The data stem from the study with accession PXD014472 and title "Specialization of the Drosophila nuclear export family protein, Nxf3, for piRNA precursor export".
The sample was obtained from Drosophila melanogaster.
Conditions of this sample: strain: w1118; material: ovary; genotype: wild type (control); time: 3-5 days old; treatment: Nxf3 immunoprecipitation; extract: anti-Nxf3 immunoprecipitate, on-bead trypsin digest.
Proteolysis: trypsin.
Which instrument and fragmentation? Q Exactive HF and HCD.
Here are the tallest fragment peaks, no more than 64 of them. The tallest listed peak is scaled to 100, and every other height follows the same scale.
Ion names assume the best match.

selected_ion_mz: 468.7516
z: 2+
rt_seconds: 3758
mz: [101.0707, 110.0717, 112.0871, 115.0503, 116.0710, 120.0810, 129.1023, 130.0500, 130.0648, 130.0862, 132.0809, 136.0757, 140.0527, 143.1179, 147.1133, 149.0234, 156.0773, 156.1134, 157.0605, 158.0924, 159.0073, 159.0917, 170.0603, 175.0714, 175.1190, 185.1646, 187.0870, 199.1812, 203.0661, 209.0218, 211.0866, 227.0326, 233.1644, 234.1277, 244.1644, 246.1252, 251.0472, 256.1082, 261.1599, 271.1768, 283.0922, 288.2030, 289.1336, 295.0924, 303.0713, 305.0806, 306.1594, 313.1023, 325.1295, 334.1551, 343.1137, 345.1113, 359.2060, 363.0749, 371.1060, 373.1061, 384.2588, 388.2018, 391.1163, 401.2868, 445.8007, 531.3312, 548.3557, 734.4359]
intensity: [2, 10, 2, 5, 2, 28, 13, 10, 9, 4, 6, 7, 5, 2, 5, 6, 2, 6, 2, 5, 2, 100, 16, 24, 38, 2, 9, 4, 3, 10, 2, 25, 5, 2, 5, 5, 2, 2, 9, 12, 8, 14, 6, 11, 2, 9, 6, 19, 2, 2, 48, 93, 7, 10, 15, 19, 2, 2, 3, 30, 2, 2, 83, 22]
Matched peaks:
112.0871 immonium R-NH3
120.0810 immonium F
158.0924 y1-NH3
159.0917 immonium W
175.0714 a2
175.1190 y1
203.0661 b2
233.1644 internal-FL-CO
261.1599 internal-FL
271.1768 y2-NH3
288.2030 y2
306.1594 internal-WF-CO
334.1551 internal-WF
359.2060 y5-NH3++
384.2588 y3-NH3
401.2868 y3
531.3312 y4-NH3
548.3557 y4
734.4359 y5
What it could be:
#1 DSWFLLR (secure, 98%)
Calculated monoisotopic mass: 935.4865 Da
Precursor mass error: +2.3 ppm
Protein's organism: Drosophila melanogaster
Residues whose order the peaks leave open: D1-S2